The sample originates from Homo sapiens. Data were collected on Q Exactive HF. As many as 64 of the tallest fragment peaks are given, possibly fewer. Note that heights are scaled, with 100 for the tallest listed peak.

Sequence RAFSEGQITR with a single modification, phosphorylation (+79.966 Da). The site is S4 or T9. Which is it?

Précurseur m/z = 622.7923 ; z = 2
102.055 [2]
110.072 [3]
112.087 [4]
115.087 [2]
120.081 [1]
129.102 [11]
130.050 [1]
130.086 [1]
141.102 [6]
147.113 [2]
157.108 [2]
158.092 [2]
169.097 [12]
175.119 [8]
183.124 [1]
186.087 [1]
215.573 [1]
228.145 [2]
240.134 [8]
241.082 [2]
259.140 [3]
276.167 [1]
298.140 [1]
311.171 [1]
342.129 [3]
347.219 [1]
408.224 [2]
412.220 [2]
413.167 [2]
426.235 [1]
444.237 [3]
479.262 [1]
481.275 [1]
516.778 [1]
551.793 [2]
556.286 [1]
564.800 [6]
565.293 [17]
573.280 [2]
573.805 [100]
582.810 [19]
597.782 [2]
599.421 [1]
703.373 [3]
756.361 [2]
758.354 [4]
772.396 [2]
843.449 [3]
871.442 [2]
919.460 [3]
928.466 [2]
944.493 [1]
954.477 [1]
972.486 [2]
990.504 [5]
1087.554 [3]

So it is S4: RAFS(ph)EGQITR. The ion evidence from y2 at 276.167 and y6 at 703.373 matches a modified S4 and not a modification on T9.

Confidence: 0.99
Fragment annotation:
- y1, 175.119
- y2, 276.167
- y6, 703.373
- b2, 228.145
- y1-H2O, 157.108
- y1-NH3, 158.092
- y2-NH3, 259.140
- y7-H3PO4, 772.396
- y8-H3PO4, 919.460
- y9-H3PO4, 990.504
- b4-H3PO4, 444.237
- b5-H3PO4, 573.280
- b7-H3PO4, 758.354
- b8-H3PO4, 871.442
- b9-H3PO4, 972.486
- a3, 347.219
- prec-H3PO4++, 573.805
- GQ internal, 186.087
- Imm-E, 102.055
- Imm-R-NH3, 112.087
- Imm-F, 120.081